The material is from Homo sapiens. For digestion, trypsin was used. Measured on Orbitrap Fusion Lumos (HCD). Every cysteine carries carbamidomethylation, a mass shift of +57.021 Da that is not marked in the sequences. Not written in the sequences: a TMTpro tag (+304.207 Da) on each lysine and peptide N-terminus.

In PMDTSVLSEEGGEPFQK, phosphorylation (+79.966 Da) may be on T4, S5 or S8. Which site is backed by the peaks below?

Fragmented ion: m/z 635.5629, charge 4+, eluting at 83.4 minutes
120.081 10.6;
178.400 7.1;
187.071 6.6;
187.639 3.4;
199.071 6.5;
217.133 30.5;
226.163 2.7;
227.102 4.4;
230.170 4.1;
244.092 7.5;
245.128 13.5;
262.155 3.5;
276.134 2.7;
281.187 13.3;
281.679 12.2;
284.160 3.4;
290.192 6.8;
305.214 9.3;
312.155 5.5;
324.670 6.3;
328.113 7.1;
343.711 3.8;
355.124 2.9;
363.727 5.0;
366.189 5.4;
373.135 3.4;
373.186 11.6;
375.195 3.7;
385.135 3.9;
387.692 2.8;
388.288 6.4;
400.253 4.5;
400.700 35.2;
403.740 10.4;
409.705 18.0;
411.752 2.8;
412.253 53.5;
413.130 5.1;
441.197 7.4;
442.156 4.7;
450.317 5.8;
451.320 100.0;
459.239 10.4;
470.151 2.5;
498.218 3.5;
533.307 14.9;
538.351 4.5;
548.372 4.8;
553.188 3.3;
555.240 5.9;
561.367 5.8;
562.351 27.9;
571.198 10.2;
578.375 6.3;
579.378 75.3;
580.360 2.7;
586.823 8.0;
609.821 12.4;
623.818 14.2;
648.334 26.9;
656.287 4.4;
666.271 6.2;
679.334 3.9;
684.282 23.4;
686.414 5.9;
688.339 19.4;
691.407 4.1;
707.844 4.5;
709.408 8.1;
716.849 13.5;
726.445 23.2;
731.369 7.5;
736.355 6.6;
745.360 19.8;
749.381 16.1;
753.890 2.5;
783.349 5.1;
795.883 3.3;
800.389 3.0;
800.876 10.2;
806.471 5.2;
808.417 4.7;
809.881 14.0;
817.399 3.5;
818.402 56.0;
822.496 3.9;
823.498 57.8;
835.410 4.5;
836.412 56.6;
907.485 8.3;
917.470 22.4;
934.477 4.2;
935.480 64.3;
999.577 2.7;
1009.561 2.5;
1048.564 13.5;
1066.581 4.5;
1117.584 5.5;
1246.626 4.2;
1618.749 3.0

Site: S8. Peptide: PMDTSVLS[Phospho]EEGGEPFQK. b5 at 836.412 and b6 at 935.480 will fit S8 but will not fit S5. Evidence: b4 at 749.381, b5 at 836.412 and b6 at 935.480. Fits S8. Does not fit T4.

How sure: near certain
Peak assignments:
F immonium: 120.081
internal EG: 187.071
internal PF-CO: 217.133
y1^2+: 226.163
internal EP: 227.102
internal EGG: 244.092
internal PF: 245.128
internal FQ: 276.134
y2-NH3^2+: 281.679
y2^2+: 290.192
whole tag: 305.214
y3^2+: 363.727
internal EEGG: 373.135
internal PFQ: 373.186
y4-NH3^2+: 403.740
y4^2+: 412.253
y1: 451.320
b2: 533.307
y2-H2O: 561.367
y2-NH3: 562.351
y2: 579.378
b3: 648.334
y3: 726.445
b4-H2O: 731.369
b4: 749.381
y11-H3PO4^2+: 753.890
y4-NH3: 806.471
a5: 808.417
b5-H2O: 818.402
y4: 823.498
b5: 836.412
a6: 907.485
b6-H2O: 917.470
b6: 935.480
y6: 1009.561
b7: 1048.564
y7: 1066.581
b8-H3PO4: 1117.584
b9-H3PO4: 1246.626
b13-H3PO4: 1618.749